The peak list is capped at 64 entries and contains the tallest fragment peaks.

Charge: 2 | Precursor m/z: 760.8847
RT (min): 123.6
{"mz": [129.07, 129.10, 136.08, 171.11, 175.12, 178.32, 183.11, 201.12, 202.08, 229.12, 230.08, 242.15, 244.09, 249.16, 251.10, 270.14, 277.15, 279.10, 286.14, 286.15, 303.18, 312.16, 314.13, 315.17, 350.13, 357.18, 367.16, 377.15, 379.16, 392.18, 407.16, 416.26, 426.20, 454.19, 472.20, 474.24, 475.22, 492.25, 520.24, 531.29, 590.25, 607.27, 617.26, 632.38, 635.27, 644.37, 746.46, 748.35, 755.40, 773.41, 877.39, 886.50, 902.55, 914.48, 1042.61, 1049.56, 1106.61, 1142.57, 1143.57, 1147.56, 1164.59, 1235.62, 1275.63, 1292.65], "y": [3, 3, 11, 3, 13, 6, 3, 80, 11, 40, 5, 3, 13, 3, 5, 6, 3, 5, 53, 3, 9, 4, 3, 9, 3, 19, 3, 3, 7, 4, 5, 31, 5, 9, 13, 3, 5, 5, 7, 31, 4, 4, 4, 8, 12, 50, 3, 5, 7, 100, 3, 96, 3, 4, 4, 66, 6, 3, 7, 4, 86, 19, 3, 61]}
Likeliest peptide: DLGADYLELDLQR
P(correct): 99%
Monoisotopic mass: 1519.7518 Da
Precursor error: +2.0 ppm
Explained intensity: 87%
Backbone bonds with an ion: 11 of 12
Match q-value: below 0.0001
Ion assignments: 773.41 -> y(6) | 886.50 -> y(7) | 1164.59 -> y(9) | 201.12 -> a(2) | 1049.56 -> y(8) | 1292.65 -> y(11) | 286.14 -> b(3) | 644.37 -> y(5) | 229.12 -> b(2) | 531.29 -> y(4) | 416.26 -> y(3) | 1235.62 -> y(10) | 357.18 -> b(4) | 244.09 -> int(GAD) | 472.20 -> b(5) | 175.12 -> y(1) | 635.27 -> b(6) | 136.08 -> immonium Y | 303.18 -> y(2) | 454.19 -> b(5)-18 | 755.40 -> y(6)-18 | 279.10 -> int(DY) | 748.35 -> b(7) | 251.10 -> int(DY-28) | 407.16 -> int(GADY) | 392.18 -> int(DYL) | 607.27 -> a(6) | 617.26 -> b(6)-18 | 1147.56 -> y(9)-17 | 249.16 -> int(YL-28) | 129.07 -> int(GA) | 350.13 -> int(ADY) | 877.39 -> b(8) | 277.15 -> int(YL) | 286.15 -> y(2)-17 | 1275.63 -> y(11)-17 | 242.15 -> int(LQ) | 171.11 -> int(LG)

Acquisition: Sample conditions: organism: Homo sapiens; method: Orbitrap Fusion Lumos, trypsin digest, EThcD. Proteolysis was carried out with trypsin. Spectra were acquired by HCD fragmentation.